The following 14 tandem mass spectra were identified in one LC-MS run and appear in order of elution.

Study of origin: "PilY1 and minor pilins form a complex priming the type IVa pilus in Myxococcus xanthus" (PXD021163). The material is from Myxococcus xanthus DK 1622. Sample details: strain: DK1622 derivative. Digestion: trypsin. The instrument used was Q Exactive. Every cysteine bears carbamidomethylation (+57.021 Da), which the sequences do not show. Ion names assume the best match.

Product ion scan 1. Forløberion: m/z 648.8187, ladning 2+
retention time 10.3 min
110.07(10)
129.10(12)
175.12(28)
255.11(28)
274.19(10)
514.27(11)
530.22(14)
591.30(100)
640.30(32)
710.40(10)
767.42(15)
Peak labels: 175.12: y1+ +R, 514.27: y5+, 710.40: y7+ +PV, 767.42: y8+ +G, 591.30: y11++ +REE, 530.22: b4+, 255.11: b2-NH3+, 640.30: precursor-NH3++
Top candidate: DREEGPVGPGQR
Est. probability: 0.90
Source protein: DEAD/DEAH box helicase (MXAN_4864, Q1D2V0) | Location: 57-68 | Order not shown by the fragments: R2-E4, P6-V7, G8-Q11

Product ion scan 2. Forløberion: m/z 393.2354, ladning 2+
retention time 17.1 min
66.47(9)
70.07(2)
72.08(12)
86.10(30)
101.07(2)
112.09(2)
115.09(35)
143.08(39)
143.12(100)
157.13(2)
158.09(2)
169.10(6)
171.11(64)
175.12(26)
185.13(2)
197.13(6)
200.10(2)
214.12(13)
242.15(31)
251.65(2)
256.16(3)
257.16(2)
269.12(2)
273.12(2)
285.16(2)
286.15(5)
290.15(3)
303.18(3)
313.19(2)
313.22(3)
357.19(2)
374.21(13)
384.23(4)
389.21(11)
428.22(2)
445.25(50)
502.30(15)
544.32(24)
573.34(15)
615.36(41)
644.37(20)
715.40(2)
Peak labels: 175.12: y1+ +R, 303.18: y2+ +Q, 374.21: y3+ +A, 445.25: y4+ +A, 544.32: y5+ +V, 615.36: y6+ +A, 171.11: b2+ +GL, 242.15: b3+ +A, 158.09: y1-NH3+, 286.15: y2-NH3+, 357.19: y3-NH3+, 428.22: y4-NH3+, 143.12: a2+, 384.23: precursor-H2O++, 157.13: int. LA-CO, 185.13: int. LA, 200.10: int. AQ, 313.19: int. AVAA, 72.08: immonium V, 86.10: immonium L/I, 101.07: immonium Q, 112.09: immonium R-NH3
Top candidate: GLAVAAQR
Est. probability: 0.99
Source protein: Long-chain-fatty-acid--CoA ligase (MXAN_2536, Q1D9B8) | Location: 292-299 | Order not shown by the fragments: G1-L2
Likely co-fragmented peptide: AAAALVDR, charge 2, m/z 393.73; its peaks: 143.08: b2+, 214.12: b3+, 285.16: b4+, 290.15: y2+, 389.21: y3+, 502.30: y4+, 573.34: y5+, 644.37: y6+, 715.40: y7+

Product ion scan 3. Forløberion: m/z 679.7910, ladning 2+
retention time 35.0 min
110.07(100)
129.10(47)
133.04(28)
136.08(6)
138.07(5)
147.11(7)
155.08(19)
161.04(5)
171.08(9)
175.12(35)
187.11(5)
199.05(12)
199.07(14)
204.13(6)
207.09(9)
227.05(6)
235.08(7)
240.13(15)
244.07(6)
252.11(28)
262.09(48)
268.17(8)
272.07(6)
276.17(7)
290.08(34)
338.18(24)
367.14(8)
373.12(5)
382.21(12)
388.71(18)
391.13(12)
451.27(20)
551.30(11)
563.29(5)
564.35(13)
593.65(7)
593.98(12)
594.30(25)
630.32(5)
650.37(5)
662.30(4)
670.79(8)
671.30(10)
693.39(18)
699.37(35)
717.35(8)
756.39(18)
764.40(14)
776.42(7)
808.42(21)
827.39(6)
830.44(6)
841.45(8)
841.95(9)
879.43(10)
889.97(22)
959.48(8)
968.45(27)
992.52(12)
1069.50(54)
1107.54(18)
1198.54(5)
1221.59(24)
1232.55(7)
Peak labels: 175.12: y1+ +R, 338.18: y2+ +Y, 451.27: y3+ +I, 564.35: y4+ +I, 693.39: y5+ +E, 808.42: y6+ +D, 968.45: y7+ +C, 1069.50: y8+ +T, 1198.54: y9+ +E, 290.08: b2+ +CE, 391.13: b3+ +T, 272.07: b2-H2O+, 373.12: b3-H2O+, 133.04: a1+, 262.09: a2+, 136.08: immonium Y
Top candidate: CETCDEIIYR
Est. probability: 0.99
Source protein: Acetyl-coenzyme A carboxylase carboxyl transferase subunit beta (accD, Q1D8V2) | Location: 32-41 | Order not shown by the fragments: none
Likely co-fragmented peptide: HNDLDNVGFTAR, charge 2, m/z 679.83; its peaks: 252.11: b2+, 367.14: b3+, 551.30: y5+, 764.40: y7+, 879.43: y8+, 992.52: y9+, 1107.54: y10+, 1221.59: y11+

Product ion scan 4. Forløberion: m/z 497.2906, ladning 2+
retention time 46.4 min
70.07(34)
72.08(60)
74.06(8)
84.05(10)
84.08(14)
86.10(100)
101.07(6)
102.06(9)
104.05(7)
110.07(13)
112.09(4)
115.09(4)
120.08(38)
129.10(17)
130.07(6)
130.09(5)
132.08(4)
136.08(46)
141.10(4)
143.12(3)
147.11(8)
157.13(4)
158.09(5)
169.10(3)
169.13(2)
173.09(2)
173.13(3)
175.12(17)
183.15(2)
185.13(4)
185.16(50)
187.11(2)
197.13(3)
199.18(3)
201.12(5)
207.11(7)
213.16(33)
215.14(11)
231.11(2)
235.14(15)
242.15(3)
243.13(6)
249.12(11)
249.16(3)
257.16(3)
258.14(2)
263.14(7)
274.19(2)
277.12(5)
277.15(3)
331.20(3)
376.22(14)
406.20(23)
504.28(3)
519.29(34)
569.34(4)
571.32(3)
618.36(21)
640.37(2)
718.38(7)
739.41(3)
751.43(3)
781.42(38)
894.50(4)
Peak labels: 175.12: y1+ +R, 406.20: y4+ +GSS, 519.29: y5+ +L, 618.36: y6+ +V, 781.42: y7+ +Y, 894.50: y8+ +L, 213.16: b2+ +VL, 376.22: b3+ +Y, 158.09: y1-NH3+, 185.16: a2+, 235.14: int. YV-CO, 249.16: int. LY-CO, 258.14: int. LGS, 263.14: int. YV, 277.15: int. LY, 72.08: immonium V, 86.10: immonium L/I, 112.09: immonium R-NH3, 136.08: immonium Y
Top candidate: VLYVLGSSR
Est. probability: 0.99
Source protein: Transglycosylase SLT domain protein (MXAN_3344, Q1D731) | Location: 368-376 | Order not shown by the fragments: G6-S8

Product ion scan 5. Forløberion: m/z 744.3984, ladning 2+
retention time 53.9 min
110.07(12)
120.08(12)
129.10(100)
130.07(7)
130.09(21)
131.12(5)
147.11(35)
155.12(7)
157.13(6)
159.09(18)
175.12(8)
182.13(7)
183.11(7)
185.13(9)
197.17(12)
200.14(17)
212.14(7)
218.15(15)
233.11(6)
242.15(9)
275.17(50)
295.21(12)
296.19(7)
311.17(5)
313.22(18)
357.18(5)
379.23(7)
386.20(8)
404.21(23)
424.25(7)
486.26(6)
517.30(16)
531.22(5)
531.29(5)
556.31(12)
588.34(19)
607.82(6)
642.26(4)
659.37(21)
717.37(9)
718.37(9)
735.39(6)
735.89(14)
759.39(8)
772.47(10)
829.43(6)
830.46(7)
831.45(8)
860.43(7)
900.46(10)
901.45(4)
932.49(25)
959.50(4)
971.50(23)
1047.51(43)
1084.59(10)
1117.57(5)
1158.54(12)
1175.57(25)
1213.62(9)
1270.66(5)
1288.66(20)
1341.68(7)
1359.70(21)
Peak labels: 147.11: y1+ +K, 218.15: y2+ +A, 275.17: y3+ +G, 404.21: y4+ +E, 517.30: y5+ +L, 588.34: y6+ +A, 659.37: y7+ +A, 932.49: y9+ +CL, 1047.51: y10+ +D, 1175.57: y11+ +Q, 1288.66: y12+ +L, 1359.70: y13+ +A, 200.14: b2+ +KA, 313.22: b3+ +L, 556.31: b5+ +QD, 829.43: b7+ +CL, 900.46: b8+ +A, 971.50: b9+ +A, 486.26: b9++, 1084.59: b10+ +L, 1213.62: b11+ +E, 1270.66: b12+ +G, 1341.68: b13+ +A, 129.10: y1-H2O+, 130.09: y1-NH3+, 386.20: y4-H2O+, 1158.54: y11-NH3+, 182.13: b2-H2O+, 183.11: b2-NH3+, 295.21: b3-H2O+, 296.19: b3-NH3+, 424.25: b4-NH3+, 735.39: precursor-H2O++, 735.89: precursor-NH3++, 157.13: int. AL-CO, 185.13: int. AL, 242.15: int. LQ, 357.18: int. LQD
Top candidate: KALQDCLAALEGAK
Est. probability: 0.99
Source protein: Cys/Met metabolism PLP-dependent enzyme (MXAN_2035, Q1DAQ9) | Location: 53-66 | Order not shown by the fragments: C6-L7

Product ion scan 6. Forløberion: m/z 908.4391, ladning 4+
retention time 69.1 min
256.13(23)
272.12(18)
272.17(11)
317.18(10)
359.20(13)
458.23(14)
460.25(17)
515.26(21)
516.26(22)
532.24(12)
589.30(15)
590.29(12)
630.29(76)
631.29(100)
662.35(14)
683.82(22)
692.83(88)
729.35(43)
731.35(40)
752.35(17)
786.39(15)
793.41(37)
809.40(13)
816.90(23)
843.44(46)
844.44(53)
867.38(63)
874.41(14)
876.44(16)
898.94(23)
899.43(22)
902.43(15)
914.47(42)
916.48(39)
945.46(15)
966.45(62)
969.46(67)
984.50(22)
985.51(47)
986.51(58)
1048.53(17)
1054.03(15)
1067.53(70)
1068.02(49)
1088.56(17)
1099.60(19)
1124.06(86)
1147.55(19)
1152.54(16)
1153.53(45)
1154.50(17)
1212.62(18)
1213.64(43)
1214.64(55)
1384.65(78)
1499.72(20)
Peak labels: 272.17: y2+ +PR, 359.20: y3+ +S, 460.25: y4+ +T, 589.30: y5+ +E, 752.35: y6+ +Y, 867.38: y7+ +D, 966.45: y8+ +V, 1384.65: y12+, 692.83: y12++, 876.44: b17++, 969.46: b19++ +GE, 1067.53: b21++ +PV, 1124.06: b22++ +L, 683.82: y12-H2O++, 816.90: b16-H2O++, 256.13: int. PGT
Top candidate: KQDTTGQAEIELAAGHTGEPVLPGTYVDYETSPR
Est. probability: 0.90
Source protein: Cyclic nucleotide-binding domain protein (MXAN_6248, Q1CYZ6) | Location: 219-252 | Order not shown by the fragments: K1-T17, G18-E19, P20-V21, P23-Y26, P33-R34

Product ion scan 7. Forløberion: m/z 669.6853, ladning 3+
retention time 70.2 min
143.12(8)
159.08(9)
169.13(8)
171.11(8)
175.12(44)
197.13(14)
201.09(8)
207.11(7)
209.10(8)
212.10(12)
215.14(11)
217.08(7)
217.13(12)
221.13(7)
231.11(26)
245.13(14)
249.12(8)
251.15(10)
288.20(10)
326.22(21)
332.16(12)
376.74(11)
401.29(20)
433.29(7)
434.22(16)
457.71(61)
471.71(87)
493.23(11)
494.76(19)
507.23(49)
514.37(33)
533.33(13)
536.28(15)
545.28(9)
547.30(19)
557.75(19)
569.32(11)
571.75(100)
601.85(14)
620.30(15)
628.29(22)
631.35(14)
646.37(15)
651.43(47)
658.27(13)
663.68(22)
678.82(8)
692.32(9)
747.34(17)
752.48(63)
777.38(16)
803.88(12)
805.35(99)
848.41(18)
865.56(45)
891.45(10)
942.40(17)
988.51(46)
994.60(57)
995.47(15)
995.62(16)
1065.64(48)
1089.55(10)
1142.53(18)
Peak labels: 175.12: y1+ +R, 288.20: y2+ +L, 401.29: y3+ +L, 514.37: y4+ +L, 651.43: y5+ +H, 326.22: y5++, 752.48: y6+ +T, 376.74: y6++, 865.56: y7+ +L, 433.29: y7++, 994.60: y8+ +E, 1065.64: y9+ +A, 533.33: y9++, 601.85: y10++ +H, 569.32: y14+++, 805.35: b7+, 942.40: b8+ +H, 471.71: b8++, 507.23: b9++ +A, 571.75: b10++ +E, 628.29: b11++ +L, 678.82: b12++ +T, 747.34: b13++ +H, 803.88: b14++ +L, 159.08: a2+, 663.68: precursor-H2O+++, 197.13: int. LT-H2O, 201.09: int. EA, 209.10: int. HA, 215.14: int. LT, 251.15: int. HL
Top candidate: DADREAFHAELTHLLLR
Est. probability: 0.99
Source protein: Vitamin B12-dependent ribonucleotide reductase (MXAN_2925, Q1D887) | Location: 125-141 | Order not shown by the fragments: D1-D3, R4-F7

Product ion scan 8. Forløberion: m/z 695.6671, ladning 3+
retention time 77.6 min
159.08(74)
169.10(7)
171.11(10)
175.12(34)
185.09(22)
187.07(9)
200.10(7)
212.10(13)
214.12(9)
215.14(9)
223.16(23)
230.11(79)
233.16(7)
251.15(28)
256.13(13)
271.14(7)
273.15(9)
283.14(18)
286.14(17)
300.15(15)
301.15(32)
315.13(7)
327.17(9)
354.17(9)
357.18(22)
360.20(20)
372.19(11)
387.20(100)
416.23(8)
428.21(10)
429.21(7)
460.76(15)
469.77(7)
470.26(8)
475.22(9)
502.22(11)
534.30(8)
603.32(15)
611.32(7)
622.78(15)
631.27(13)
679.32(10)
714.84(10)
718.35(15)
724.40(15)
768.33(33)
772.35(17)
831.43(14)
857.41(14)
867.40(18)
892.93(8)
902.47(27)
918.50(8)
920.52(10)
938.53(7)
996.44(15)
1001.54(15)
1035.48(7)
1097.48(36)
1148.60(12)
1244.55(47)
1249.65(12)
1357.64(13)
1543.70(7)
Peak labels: 175.12: y1+ +R, 387.20: y3+ +PD, 502.22: y4+ +D, 631.27: y5+ +E, 768.33: y6+ +H, 867.40: y7+ +V, 996.44: y8+ +E, 1097.48: y9+ +T, 1244.55: y10+ +F, 622.78: y10++, 1357.64: y11+ +L, 679.32: y11++, 714.84: y12++ +A, 1543.70: y13+ +D, 772.35: y13++, 857.41: y15++ +GI, 892.93: y16++ +A, 159.08: b2+ +SA, 230.11: b3+ +A, 301.15: b4+ +A, 372.19: b5+ +A, 429.21: b6+ +G, 212.10: b3-H2O+, 283.14: b4-H2O+, 354.17: b5-H2O+, 273.15: a4+, 171.11: int. GI, 187.07: int. DA, 200.10: int. AAG, 214.12: int. AAA, 271.14: int. AAAG, 286.14: int. GID, 300.15: int. IDA, 357.18: int. AGID
Top candidate: SAAAAGIDALFTEVHEDPDR
Est. probability: 0.99
Source protein: 3-deoxy-8-phosphooctulonate synthase (kdsA, Q1DDB8) | Location: 226-245 | Order not shown by the fragments: S1-A2, P18-D19
Likely co-fragmented peptide: HLTTSALLTFVAIDKDGQR, charge 3, m/z 696.05; its peaks: 251.15: b2+, 360.20: y3+, 475.22: y4+, 603.32: y5+, 611.32: b6+, 718.35: y6+, 724.40: b7+, 831.43: y7+, 902.47: y8+, 938.53: b9+, 1001.54: y9+, 1148.60: y10+, 1249.65: y11+

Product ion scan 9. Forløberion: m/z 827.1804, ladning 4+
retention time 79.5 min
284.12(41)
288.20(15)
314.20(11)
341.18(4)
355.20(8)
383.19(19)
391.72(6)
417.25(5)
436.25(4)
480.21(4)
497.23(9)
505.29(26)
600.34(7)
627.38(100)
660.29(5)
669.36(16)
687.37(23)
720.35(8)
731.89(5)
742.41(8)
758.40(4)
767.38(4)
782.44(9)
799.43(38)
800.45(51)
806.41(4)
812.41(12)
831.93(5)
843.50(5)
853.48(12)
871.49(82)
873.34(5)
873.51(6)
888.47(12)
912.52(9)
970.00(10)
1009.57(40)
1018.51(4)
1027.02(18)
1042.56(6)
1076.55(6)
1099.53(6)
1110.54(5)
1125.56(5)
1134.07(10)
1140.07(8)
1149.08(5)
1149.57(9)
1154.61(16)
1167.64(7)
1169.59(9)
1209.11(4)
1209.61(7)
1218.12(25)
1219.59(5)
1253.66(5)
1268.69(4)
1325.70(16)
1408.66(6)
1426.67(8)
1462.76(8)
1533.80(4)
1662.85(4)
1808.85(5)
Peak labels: 288.20: y2+ +LR, 417.25: y3+ +E, 627.38: y5+ +PI, 314.20: y5++, 742.41: y6+ +D, 799.43: y7+ +G, 912.52: y8+ +L, 1009.57: y9+ +P, 505.29: y9++, 1167.64: y11+ +GT, 1268.69: y12+ +T, 1325.70: y13+ +G, 1462.76: y14+ +H, 731.89: y14++, 1533.80: y15+ +A, 1662.85: y16+ +E, 831.93: y16++, 888.47: y17++ +I, 970.00: y18++ +Y, 1027.02: y19++ +N, 1076.55: y20++ +V, 1134.07: y21++ +D, 1169.59: y22++ +A, 1218.12: y23++ +P, 812.41: y23+++, 600.34: b6+, 687.37: b7+ +S, 800.45: b8+ +L, 871.49: b9+ +A, 436.25: b9++, 1154.61: b12+ +PAD, 1253.66: b13+ +V, 1149.08: b23++, 758.40: y15-H2O++, 1018.51: y19-NH3++, 1125.56: y21-NH3++, 1209.11: y23-H2O++, 1209.61: y23-NH3++, 669.36: b7-H2O+, 782.44: b8-H2O+, 391.72: b8-H2O++, 853.48: b9-H2O+, 1140.07: b23-H2O++, 284.12: int. PAD, 383.19: int. PADV, 497.23: int. PADVN
Top candidate: KALESASLAPADVNYIEAHGTGTPLGDPIELR
Est. probability: 0.99
Source protein: Polyketide synthase (MXAN_4292, Q1D4F6) | Location: 320-351 | Order not shown by the fragments: K1-A6, G22-T23, P28-I29, L31-R32

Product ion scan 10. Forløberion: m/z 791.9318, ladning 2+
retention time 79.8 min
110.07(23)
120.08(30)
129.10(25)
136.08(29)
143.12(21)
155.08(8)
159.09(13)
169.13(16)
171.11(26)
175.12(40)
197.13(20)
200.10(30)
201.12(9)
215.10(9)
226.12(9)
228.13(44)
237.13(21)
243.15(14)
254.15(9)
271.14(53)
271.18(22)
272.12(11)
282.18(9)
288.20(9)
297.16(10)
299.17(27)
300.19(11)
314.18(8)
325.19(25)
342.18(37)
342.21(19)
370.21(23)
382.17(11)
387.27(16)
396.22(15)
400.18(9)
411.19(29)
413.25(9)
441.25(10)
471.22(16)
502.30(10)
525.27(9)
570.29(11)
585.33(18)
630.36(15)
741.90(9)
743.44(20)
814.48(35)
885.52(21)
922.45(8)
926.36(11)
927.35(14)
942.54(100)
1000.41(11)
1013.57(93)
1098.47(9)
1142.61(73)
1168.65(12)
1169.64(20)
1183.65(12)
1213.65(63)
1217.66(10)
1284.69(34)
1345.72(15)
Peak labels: 175.12: y1+ +R, 288.20: y2+ +L, 387.27: y3+ +V, 502.30: y4+ +D, 630.36: y5+ +Q, 743.44: y6+ +L, 814.48: y7+ +A, 885.52: y8+ +A, 942.54: y9+ +G, 1013.57: y10+ +A, 1142.61: y11+ +E, 1213.65: y12+ +A, 1284.69: y13+ +A, 171.11: b2+ +VA, 228.13: b3+ +G, 299.17: b4+ +A, 370.21: b5+ +A, 441.25: b6+ +A, 570.29: b7+ +E, 271.18: y2-NH3+, 143.12: a2+, 342.21: a5+, 413.25: a6+, 200.10: int. AGA, 215.10: int. DV, 271.14: int. AGAA, 272.12: int. AAE
Top candidate: VAGAAAEAGAALQDVLR
Est. probability: 0.99
Source protein: Dihydroxyacetone kinase family protein (MXAN_0618, Q1DEN7) | Location: 162-178 | Order not shown by the fragments: V1-A2

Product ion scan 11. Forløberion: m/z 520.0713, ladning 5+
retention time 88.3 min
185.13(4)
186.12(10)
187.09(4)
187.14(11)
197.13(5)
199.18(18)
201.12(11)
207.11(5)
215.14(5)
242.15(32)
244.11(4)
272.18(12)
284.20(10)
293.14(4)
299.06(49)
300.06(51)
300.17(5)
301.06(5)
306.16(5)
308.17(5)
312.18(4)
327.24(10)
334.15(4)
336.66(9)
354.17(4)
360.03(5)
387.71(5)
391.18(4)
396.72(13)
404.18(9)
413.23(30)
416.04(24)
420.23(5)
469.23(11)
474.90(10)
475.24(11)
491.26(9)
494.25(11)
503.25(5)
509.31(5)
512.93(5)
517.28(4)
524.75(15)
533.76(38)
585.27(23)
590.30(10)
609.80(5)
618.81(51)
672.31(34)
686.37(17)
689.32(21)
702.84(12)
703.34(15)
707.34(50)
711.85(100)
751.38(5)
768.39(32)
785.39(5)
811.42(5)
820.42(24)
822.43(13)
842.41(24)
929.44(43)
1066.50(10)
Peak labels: 312.18: y2+ +HR, 413.23: y3+ +T, 207.11: y3++, 585.27: y5+ +GD, 293.14: y5++, 672.31: y6+ +S, 336.66: y6++, 785.39: y7+ +L, 842.41: y8+ +G, 929.44: y9+ +S, 1066.50: y10+ +H, 533.76: y10++, 590.30: y11++ +L, 618.81: y12++ +G, 711.85: y13++ +W, 474.90: y13+++, 768.39: y14++ +I, 420.23: b4+, 491.26: b5+ +A, 707.34: b7+ +ES, 354.17: b7++, 820.42: b8+ +L, 524.75: y10-H2O++, 609.80: y12-H2O++, 702.84: y13-H2O++, 703.34: y13-NH3++, 689.32: b7-H2O+, 185.13: int. LA, 186.12: int. GK, 201.12: int. SL, 242.15: int. LAG, 244.11: int. WG, 272.18: int. IW-CO, 284.20: int. GLI, 300.17: int. IW, 308.17: int. GLH, 494.25: int. WGLH, 475.24: y13+++ isotope
Top candidate: AGKYAESLAGLIWGLHSGLSGDTHR
Est. probability: 0.99
Source protein: Amidohydrolase family protein (MXAN_0094, Q1DG46) | Location: 24-48 | Order not shown by the fragments: A1-Y4, E6-S7, A9-L11, G21-D22, H24-R25

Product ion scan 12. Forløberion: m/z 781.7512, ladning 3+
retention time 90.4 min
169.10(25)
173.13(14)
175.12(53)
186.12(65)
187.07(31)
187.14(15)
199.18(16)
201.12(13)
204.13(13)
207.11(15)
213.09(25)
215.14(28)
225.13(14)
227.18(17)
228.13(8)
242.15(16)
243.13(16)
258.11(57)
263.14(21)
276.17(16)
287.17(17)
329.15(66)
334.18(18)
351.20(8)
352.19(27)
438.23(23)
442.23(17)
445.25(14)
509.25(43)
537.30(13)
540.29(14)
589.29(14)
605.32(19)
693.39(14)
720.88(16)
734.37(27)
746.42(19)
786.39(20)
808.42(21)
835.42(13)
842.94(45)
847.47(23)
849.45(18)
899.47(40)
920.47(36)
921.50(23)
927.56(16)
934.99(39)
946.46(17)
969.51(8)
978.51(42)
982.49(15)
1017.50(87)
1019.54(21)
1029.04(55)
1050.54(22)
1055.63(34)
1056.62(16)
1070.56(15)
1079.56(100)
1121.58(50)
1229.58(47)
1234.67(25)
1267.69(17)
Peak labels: 175.12: y1+ +R, 540.29: y4+ +EVH, 720.88: y13++, 786.39: y14++ +M, 842.94: y15++ +L, 899.47: y16++ +I, 934.99: y17++ +A, 978.51: y18++ +S, 1029.04: y19++ +T, 1079.56: y20++ +T, 186.12: b2+ +GK, 287.17: b3+ +T, 969.51: y18-H2O++, 1070.56: y20-H2O++, 169.10: b2-NH3+
Top candidate: GKTTSAILMALLSGMGRDEVHR
Est. probability: 0.90
Source protein: ATPase, AAA family (MXAN_0309, Q1DFI4) | Location: 106-127 | Order not shown by the fragments: G1-K2, A10-D18, E19-H21

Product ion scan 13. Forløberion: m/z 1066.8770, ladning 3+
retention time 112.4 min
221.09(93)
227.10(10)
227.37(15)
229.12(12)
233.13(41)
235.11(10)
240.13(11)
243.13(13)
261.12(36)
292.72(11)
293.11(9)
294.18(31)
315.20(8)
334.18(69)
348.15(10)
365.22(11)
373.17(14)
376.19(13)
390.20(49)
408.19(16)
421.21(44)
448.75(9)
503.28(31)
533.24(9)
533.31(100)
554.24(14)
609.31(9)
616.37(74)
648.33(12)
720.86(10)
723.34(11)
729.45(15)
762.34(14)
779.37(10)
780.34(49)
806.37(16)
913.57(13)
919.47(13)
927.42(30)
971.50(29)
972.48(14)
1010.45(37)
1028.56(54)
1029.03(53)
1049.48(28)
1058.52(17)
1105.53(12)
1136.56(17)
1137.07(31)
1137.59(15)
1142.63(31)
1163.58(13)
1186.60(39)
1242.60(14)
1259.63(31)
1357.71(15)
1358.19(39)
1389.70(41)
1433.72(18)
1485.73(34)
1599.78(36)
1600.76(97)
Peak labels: 390.20: y3+ +NEK, 503.28: y4+ +I, 616.37: y5+ +L, 729.45: y6+ +I, 913.57: y8+ +AL, 1142.63: y10+ +ND, 1028.56: y18++, 1136.56: y20++ +TD, 1259.63: y22++ +FV, 1389.70: y24++ +PY, 221.09: b2+ +GY, 334.18: b3+ +L, 421.21: b4+ +S, 373.17: y3-NH3+, 971.50: y17-NH3++, 1357.71: y24-CH4SO++, 348.15: int. SPY, 408.19: int. PYF, 723.34: int. PYFVTD, 1137.07: y20++ isotope
Top candidate: GYLSPYFVTDPERM(+15.99)EAALNDALILINEK
Est. probability: 0.90
Source protein: Chaperonin GroEL 2 (groEL2, Q1D2S1) | Location: 197-224 | Order not shown by the fragments: G1-Y2, P5-Y6, F7-V8, T9-D10, P11-L18, N19-D20, A21-L22, N26-K28

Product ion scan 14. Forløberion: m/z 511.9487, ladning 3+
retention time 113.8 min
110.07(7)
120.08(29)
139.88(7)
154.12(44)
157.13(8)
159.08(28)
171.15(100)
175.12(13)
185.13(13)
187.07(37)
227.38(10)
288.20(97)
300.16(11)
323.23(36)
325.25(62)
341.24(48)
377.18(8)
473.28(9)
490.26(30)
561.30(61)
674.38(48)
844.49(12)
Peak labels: 175.12: y1+ +R, 288.20: y2+ +L, 490.26: y4+ +SD, 561.30: y5+ +A, 674.38: y6+ +L, 844.49: y8+ +GI, 187.07: b2+ +DA, 300.16: b3+ +L, 159.08: a2+, 157.13: int. AL-CO, 185.13: int. AL, 377.18: int. ATFG, 120.08: immonium F
Top candidate: DALAATFGILASDLR
Est. probability: 0.99
Source protein: SWIM zinc finger domain protein (MXAN_0141, Q1DFZ9) | Location: 53-67 | Order not shown by the fragments: D1-A2, A4-F7, G8-I9, S12-D13